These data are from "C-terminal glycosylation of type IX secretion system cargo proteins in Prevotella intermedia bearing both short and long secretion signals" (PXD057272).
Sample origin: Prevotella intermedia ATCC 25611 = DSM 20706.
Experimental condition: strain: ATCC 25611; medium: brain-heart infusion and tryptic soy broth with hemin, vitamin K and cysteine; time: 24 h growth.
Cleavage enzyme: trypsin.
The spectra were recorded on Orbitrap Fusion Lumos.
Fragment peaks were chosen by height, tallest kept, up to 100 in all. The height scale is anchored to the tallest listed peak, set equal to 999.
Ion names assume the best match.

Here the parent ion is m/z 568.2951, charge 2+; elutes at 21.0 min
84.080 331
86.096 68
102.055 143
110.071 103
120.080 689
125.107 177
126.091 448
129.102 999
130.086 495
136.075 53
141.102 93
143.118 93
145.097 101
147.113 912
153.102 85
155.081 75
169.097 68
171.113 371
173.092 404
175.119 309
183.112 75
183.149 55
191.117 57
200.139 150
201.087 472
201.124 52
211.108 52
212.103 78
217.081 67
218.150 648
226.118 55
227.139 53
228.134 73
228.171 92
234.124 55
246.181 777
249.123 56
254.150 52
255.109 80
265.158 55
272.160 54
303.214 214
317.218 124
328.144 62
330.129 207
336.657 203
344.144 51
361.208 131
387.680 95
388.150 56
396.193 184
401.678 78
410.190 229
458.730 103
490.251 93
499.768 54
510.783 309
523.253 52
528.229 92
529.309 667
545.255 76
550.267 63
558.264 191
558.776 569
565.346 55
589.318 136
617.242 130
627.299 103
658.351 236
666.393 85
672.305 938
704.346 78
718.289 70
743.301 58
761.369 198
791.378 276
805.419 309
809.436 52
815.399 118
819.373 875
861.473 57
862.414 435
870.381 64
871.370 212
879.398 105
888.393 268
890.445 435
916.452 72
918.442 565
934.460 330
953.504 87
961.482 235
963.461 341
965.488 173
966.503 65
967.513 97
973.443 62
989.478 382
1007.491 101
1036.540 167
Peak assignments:
147.113	y(1) +K
218.150	y(2) +A
317.218	y(3) +V
510.783	y(9)^2+
558.264	b(5)
672.305	b(6) +N
336.657	b(6)^2+
819.373	b(7) +F
410.190	b(7)^2+
918.442	b(8) +V
989.478	b(9) +A
129.102	y(1)-H2O
130.086	y(1)-NH3
200.139	y(2)-H2O
201.124	y(2)-NH3
255.109	b(2)-NH3
328.144	b(6)-NH3^2+
401.678	b(7)-NH3^2+
791.378	a(7)
890.445	a(8)
961.482	a(9)
84.080	imm. K-NH3
120.080	imm. F
Sequences that fit:
1) DRASQNFVAK (0.99)
Modifications: none
Elemental formula: C48H78N16O16
Calculated mass: 1134.5782 Da
Precursor error: -2.2 ppm
Matched intensity: 44%
Residues the ladder does not order: R2-Q5
Another precursor seems to contribute: AEEFEPEKR, 2+, precursor 567.77. Ions: y(1) 175.119, b(2) 201.087, y(2) 303.214, b(3) 330.129, y(4) 529.309, y(5) 658.351, y(6) 805.419, y(7) 934.460